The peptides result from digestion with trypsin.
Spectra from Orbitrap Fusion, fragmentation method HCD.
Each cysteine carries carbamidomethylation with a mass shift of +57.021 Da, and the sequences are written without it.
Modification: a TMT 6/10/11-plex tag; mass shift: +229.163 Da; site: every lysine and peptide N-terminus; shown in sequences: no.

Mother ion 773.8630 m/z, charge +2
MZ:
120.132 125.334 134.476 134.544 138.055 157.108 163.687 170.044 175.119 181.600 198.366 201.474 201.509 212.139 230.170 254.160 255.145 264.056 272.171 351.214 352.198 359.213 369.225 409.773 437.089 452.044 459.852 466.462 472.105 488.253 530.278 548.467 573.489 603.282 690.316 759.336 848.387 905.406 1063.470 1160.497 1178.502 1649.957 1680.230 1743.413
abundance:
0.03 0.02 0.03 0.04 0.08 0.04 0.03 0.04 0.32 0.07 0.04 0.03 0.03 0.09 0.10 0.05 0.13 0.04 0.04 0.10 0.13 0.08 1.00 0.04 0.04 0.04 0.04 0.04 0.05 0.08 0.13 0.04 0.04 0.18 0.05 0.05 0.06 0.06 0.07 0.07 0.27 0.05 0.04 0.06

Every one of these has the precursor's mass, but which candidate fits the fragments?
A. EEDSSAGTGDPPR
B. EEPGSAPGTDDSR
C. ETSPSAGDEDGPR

It is A, EEDSSAGTGDPPR. A count of matched b and y ions gives 11 for A, 4 for B and 3 for C.

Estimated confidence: confident, 99%
Explained peaks: y3 369.225; y1 175.119; b10 1178.502; b3 603.282; y3-NH3 352.198; y2-NH3 255.145; y3-H2O 351.214; whole tag 230.170; b1 359.213; b2 488.253; b10-H2O 1160.497; b9 1063.470; b6 848.387; b7 905.406; b5-H2O 759.336; y2-H2O 254.160; b4 690.316; y2 272.171; y1-H2O 157.108